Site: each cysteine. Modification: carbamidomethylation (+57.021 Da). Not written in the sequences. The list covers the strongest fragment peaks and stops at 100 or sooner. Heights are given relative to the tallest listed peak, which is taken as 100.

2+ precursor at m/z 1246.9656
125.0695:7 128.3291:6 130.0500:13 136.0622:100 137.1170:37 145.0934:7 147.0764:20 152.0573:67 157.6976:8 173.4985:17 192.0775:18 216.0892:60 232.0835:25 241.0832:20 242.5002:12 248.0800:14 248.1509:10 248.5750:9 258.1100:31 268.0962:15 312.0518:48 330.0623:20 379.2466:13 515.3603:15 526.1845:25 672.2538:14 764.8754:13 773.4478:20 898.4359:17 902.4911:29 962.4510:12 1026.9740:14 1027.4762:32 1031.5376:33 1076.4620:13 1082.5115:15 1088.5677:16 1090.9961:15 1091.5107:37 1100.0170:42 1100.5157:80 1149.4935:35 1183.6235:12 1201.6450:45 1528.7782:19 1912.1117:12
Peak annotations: none made
Proposed sequence: unknown

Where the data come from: The biological material was derived from Homo sapiens. The peptides were measured on Orbitrap Fusion.